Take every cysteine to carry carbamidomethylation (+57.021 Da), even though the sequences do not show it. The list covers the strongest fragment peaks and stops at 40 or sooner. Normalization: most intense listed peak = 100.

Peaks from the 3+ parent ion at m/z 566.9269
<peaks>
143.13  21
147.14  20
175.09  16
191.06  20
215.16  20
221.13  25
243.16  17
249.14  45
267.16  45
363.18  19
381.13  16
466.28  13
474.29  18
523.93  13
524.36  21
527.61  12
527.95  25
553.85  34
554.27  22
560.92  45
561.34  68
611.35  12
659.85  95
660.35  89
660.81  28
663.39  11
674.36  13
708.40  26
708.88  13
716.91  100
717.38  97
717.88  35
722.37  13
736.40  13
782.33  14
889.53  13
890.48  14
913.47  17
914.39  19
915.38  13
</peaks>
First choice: EHNPDFERPESWR [0.99]
Mods: none
Molecular formula: C74H103N23O24
Monoisotopic mass: 1697.7546 Da
Intensity explained: 41%
Protein match: Large ribosomal subunit protein eL32 (Nmar_0391, A9A588)
Residues: 16-28
Protein's organism: Nitrosopumilus maritimus
Observed mass: 1697.759 Da
Residues the ladder does not order: E1-H2, F6-R8, P9-W12
Peaks accounted for:
<peaks>
143.13  21 = none
147.14  20 = none
175.09  16 = y1
191.06  20 = b3 2+
215.16  20 = none
221.13  25 = none
243.16  17 = none
249.14  45 = b2-H2O
267.16  45 = b2
363.18  19 = b3-H2O
381.13  16 = b3
466.28  13 = none
474.29  18 = none
523.93  13 = none
524.36  21 = none
527.61  12 = none
527.95  25 = none
553.85  34 = y8 2+
554.27  22 = none
560.92  45 = prec-H2O 3+
561.34  68 = none
611.35  12 = y9 2+
659.85  95 = y10 2+
660.35  89 = none
660.81  28 = none
663.39  11 = none
674.36  13 = y5
708.40  26 = none
708.88  13 = none
716.91  100 = y11 2+
717.38  97 = none
717.88  35 = none
722.37  13 = b6-H2O
736.40  13 = none
782.33  14 = none
889.53  13 = none
890.48  14 = none
913.47  17 = none
914.39  19 = none
915.38  13 = none
</peaks>

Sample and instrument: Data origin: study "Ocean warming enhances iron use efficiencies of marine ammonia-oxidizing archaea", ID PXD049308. The sample material stems from Nitrosopumilus maritimus SCM1. Sample details: strain: SCM1; material: whole cells; medium: trace metal clean medium with 1 mM ammonia. Proteins were proteolysed with trypsin. Measurements were performed with Orbitrap Fusion as the instrument. Fragment m/z values are accurate only to about 0.5.